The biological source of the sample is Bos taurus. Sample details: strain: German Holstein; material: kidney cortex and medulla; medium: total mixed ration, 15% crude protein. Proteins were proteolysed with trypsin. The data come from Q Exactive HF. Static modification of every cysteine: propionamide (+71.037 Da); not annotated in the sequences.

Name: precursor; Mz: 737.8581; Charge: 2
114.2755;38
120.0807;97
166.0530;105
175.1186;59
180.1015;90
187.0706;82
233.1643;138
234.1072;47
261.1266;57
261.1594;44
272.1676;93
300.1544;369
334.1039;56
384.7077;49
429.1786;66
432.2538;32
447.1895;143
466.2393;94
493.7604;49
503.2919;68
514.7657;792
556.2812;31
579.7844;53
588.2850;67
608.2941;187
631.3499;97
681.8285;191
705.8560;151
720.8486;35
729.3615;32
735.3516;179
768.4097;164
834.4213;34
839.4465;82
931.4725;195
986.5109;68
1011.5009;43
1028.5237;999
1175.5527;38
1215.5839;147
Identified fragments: {"175.1186": "y1 +R", "735.3516": "y6", "834.4213": "y7 +V", "931.4725": "y8 +P", "466.2393": "y8++", "1028.5237": "y9 +P", "514.7657": "y9++", "1175.5527": "y10 +M[Oxidation]", "588.2850": "y10++", "187.0706": "b2 +GE", "300.1544": "b3 +I", "447.1895": "b4 +M[Oxidation]", "1011.5009": "y9-NH3", "556.2812": "y10-CH4SO++", "429.1786": "b4-H2O", "705.8560": "parent-CH4SO++", "261.1266": "IM[Oxidation] internal", "120.0807": "imm(F)"}
Likeliest peptide: GEIM[Oxidation]PPVGFNQNR, probability 99%
Chemical formula: C63H99N19O20S
Calculated monoisotopic mass: 1473.7034 Da
Precursor mass error: -1.2 ppm
Explained intensity: 65%
Source protein: ACOT2 protein (ACOT2, A6QQA9)
Protein positions: 312-324
Precursor neutral mass: 1473.702 Da
Apparently also in the isolation window: LFGGDFAHQASVAR/2 at m/z 738.37, with b2 261.1594, y4 432.2538, y5 503.2919, y6 631.3499, y7 768.4097, y8 839.4465, y9 986.5109, y12 1215.5839